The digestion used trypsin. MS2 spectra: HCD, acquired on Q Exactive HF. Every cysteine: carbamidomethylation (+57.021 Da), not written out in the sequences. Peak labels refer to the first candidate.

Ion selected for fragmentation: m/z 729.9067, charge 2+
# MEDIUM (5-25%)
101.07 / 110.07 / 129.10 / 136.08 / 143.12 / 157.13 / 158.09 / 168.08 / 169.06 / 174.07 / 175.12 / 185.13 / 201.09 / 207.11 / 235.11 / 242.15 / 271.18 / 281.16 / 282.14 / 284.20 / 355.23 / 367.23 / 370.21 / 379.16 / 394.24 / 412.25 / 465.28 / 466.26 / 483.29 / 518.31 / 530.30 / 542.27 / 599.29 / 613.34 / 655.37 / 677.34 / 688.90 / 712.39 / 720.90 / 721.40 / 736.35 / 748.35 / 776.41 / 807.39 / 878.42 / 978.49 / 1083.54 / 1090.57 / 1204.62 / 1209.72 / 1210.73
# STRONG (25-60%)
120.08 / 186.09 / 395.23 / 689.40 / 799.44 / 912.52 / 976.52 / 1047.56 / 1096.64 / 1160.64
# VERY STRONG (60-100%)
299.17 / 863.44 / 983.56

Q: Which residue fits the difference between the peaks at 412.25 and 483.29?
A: The spacing comes out at 71.04. That corresponds to alanine (A), residue mass 71.04.

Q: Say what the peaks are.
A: 101.07 -> a1; 157.13 -> int(LA-28); 158.09 -> a2; 168.08 -> b2-18; 169.06 -> b2-17; 175.12 -> y1; 185.13 -> int(LA); 186.09 -> b2; 271.18 -> a3; 281.16 -> b3-18; 282.14 -> b3-17; 284.20 -> int(GLL); 299.17 -> b3; 355.23 -> int(GLLA); 394.24 -> b4-18; 395.23 -> b4-17; 412.25 -> b4; 465.28 -> b5-18; 466.26 -> b5-17; 483.29 -> b5; 530.30 -> y4; 613.34 -> y5-64; 677.34 -> y5; 720.90 -> prec-18^2; 721.40 -> prec-18^2 M+1; 776.41 -> y6; 799.44 -> y7-64; 863.44 -> y7; 912.52 -> y8-64; 976.52 -> y8; 983.56 -> y9-64; 1047.56 -> y9; 1096.64 -> y10-64; 1160.64 -> y10; 1209.72 -> y11-64; 1210.73 -> y11-64 M+1

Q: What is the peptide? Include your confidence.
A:
1. QGLLALSVM(+15.99)QNLR, 99%
Probable second peptide in the scan: FGQEEETYNIVAAHGYFGR (3+, m/z 730.01): 542.27 -> y4; 599.29 -> y5; 736.35 -> y6; 807.39 -> y7; 878.42 -> y8; 1090.57 -> y10; 1204.62 -> y11